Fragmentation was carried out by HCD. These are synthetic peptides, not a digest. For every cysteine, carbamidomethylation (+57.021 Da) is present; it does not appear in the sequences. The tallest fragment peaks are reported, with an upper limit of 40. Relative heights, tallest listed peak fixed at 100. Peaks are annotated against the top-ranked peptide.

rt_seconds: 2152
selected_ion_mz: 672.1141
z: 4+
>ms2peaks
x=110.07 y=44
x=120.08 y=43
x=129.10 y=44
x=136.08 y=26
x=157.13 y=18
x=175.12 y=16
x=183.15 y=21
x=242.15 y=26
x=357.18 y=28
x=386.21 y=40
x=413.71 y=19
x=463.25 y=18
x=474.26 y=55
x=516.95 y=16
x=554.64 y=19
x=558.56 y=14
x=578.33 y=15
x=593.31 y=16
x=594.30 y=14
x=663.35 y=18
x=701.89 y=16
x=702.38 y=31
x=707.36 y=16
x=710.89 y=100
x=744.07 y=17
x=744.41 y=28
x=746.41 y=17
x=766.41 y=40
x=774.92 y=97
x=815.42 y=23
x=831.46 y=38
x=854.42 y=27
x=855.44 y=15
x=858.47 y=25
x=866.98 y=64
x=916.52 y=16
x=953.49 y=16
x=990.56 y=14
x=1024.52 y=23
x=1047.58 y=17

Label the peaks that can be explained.
175.12  y1 +R
386.21  y7²⁺
710.89  y13²⁺
474.26  y13³⁺
746.41  y14²⁺ +A
774.92  y15²⁺ +G
516.95  y15³⁺
831.46  y16²⁺ +L
554.64  y16³⁺
866.98  y17²⁺ +A
578.33  y17³⁺
916.52  y18²⁺ +V
744.07  y21³⁺ +HNF
242.15  b2 +LQ
357.18  b3 +D
593.31  b5 +VH
707.36  b6 +N
854.42  b7 +F
953.49  b8 +V
1024.52  b9 +A
701.89  y13-H2O²⁺
702.38  y13-NH3²⁺
766.41  y15-NH3²⁺
858.47  y17-NH3²⁺
110.07  imm H
120.08  imm F
744.41  y21³⁺ 13C

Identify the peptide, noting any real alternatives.
LQDVHNFVALGAPLAPRDAGSQRPR
Posterior probability: 99%

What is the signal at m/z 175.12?
The ion observed at m/z 175.12 is y1. It represents the last residue (R), charge 1+.

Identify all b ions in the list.
b2, b3, b5, b6, b7, b8 and b9.